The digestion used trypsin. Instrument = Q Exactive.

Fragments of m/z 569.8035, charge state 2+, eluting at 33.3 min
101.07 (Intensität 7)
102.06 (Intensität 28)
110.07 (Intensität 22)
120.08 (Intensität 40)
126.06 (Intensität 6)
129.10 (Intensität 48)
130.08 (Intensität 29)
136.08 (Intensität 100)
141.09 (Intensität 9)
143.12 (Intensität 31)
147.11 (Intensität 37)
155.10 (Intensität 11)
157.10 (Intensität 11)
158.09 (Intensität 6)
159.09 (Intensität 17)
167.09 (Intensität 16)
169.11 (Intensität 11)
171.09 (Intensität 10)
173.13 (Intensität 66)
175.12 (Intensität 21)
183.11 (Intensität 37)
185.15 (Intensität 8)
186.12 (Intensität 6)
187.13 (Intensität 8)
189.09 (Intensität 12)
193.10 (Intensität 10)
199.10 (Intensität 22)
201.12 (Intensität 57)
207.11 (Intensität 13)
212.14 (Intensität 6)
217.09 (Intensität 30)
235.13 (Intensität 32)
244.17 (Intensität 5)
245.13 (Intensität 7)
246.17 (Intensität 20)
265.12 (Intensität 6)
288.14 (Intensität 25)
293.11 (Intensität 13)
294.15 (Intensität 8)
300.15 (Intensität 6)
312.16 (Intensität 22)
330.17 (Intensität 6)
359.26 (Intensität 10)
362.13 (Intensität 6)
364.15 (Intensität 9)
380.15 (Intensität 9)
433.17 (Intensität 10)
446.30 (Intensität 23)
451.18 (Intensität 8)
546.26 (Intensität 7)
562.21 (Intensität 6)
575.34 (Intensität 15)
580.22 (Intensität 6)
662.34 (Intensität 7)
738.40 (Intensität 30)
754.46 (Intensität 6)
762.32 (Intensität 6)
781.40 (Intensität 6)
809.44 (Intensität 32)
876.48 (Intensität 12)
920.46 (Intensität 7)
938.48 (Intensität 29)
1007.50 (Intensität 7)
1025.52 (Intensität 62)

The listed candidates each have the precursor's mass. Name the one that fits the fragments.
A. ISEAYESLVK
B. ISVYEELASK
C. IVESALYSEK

Selected: A, ISEAYESLVK.

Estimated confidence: confident
Annotated peaks:
m/z 102.06: imm(E)
m/z 136.08: imm(Y)
m/z 147.11: y1
m/z 173.13: a2
m/z 183.11: b2-H2O
m/z 265.12: internal YE-CO
m/z 293.11: internal YE
m/z 312.16: b3-H2O
m/z 330.17: b3
m/z 359.26: y3
m/z 362.13: internal YES-H2O
m/z 364.15: internal EAY
m/z 380.15: internal YES
m/z 446.30: y4
m/z 451.18: internal SEAY
m/z 546.26: b5-H2O
m/z 575.34: y5
m/z 738.40: y6
m/z 809.44: y7
m/z 920.46: y8-H2O
m/z 938.48: y8
m/z 1007.50: y9-H2O
m/z 1025.52: y9